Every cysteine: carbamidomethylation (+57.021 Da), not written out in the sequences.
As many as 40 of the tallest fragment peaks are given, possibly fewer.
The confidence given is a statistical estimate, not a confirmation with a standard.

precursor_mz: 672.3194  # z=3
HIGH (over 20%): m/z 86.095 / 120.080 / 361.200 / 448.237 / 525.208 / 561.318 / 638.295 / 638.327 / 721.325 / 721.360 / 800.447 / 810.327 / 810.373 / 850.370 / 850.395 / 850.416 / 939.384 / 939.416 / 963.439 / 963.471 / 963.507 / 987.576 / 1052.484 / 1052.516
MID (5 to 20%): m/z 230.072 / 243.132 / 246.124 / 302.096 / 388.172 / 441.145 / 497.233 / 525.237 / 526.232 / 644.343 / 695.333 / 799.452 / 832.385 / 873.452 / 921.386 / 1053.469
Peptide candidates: {"HCNLLGDELLECLSWR": "90%"}
Mods: only the fixed ones
Calculated mass: 2013.9401 Da
Intensity explained: 45%
Protein: RAB7A-interacting MON1-CCZ1 complex subunit 1 (RIMOC1, A6NDU8)
Observed mass: 2013.936 Da
Annotated peaks: 86.095 -> Imm-L/I, 361.200 -> y2, 448.237 -> y3, 561.318 -> y4, 695.333 -> b6, 721.360 -> y5, 810.373 -> b7, 832.385 -> y6-H2O, 850.395 -> y6, 850.416 -> y14-H2O++, 921.386 -> b8-H2O, 939.384 -> b8, 963.471 -> y7, 1052.484 -> b9

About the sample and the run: Sample species: Homo sapiens. Conditions of this sample: material: induced pluripotent stem cells; strain: 32R1-P32. Protease for the digest: trypsin. Run on TripleTOF 5600.